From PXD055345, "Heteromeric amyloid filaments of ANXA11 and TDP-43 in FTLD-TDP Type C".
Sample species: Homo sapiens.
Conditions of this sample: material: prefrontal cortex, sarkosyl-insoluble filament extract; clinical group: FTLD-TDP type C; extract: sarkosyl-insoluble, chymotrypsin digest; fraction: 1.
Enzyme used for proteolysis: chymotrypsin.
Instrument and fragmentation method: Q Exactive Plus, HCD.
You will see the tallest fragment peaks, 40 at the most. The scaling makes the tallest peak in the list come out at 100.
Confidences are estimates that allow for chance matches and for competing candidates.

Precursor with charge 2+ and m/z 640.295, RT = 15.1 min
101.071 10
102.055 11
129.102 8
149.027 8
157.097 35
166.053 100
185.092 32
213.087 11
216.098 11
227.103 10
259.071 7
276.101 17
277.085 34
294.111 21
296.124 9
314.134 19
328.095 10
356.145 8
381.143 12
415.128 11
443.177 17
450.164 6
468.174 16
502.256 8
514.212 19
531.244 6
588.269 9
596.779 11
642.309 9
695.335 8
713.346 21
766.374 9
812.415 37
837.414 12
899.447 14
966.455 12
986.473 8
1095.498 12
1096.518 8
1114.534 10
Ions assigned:
101.071,imm. Q
102.055,imm. E
157.097,a2
166.053,y1
185.092,b2
216.098,int(SQ)
227.103,int(PE)
276.101,y2-18
277.085,y2-17
294.111,y2
296.124,b3-18
314.134,b3
356.145,int(PEE)
381.143,y3
443.177,b4
450.164,y4-18
468.174,y4
514.212,b5
588.269,y11-17^2
596.779,y11^2
642.309,b6
695.335,b7-18
713.346,b7
766.374,y7
812.415,b8
837.414,y8
899.447,b9
966.455,y9
986.473,b10
1095.498,y10
1096.518,b11-18
1114.534,b11
Best hit: SPEEAKAVSSQM(+15.99) [0.99]
PTMs: oxidation on M12 | Matched intensity: 89% | Cleavages seen: 11 of 11 | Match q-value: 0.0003 | Protein: Succinate--CoA ligase [ADP-forming] subunit beta, mitochondrial (SUCLA2, Q9P2R7) | Position in protein: 124-135 | Species: Homo sapiens | Observed mass: 1278.575 Da | Specificity: one end was not made by the enzyme | Order not fixed by the main ion series: none